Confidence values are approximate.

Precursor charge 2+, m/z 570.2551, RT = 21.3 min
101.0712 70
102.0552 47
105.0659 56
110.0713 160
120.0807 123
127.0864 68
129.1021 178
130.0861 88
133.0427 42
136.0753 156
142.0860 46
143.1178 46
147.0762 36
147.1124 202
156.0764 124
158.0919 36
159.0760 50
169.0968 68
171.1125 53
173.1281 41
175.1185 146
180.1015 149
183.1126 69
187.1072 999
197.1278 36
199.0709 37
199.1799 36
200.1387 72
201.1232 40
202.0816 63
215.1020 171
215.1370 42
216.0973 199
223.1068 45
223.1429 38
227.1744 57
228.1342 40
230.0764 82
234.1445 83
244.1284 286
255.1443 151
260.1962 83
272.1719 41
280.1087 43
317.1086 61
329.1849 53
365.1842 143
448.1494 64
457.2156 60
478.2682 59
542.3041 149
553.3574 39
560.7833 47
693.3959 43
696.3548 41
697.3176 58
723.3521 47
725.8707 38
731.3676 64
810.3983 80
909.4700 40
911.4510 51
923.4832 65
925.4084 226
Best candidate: DVSDNMIMSK
Probability: 99%
Mods: none; Theoretical neutral mass: 1138.4998 Da; Explained intensity: 38%; Bonds covered: 6 of 9; Order taken from the database: D1-V2, S3-D4, N5-M6
Peak labels:
- y1-H2O, 129.1021
- y1-NH3, 130.0861
- y1, 147.1124
- a2, 187.1072
- b2, 215.1020
- y2, 234.1445
- int SDN, 317.1086
- y3, 365.1842
- int SDNM, 448.1494
- y4, 478.2682
- y6, 723.3521
- y8, 925.4084

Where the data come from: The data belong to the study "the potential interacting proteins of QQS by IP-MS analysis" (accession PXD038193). Organism(s): Arabidopsis thaliana. Recorded for this sample: material: anthers; time: flower stage 12-15; genotype: wild type; extract: anti-FLAG immunoprecipitation. Digestion protease: trypsin. For these measurements the instrument was LTQ and fragmentation was done by HCD.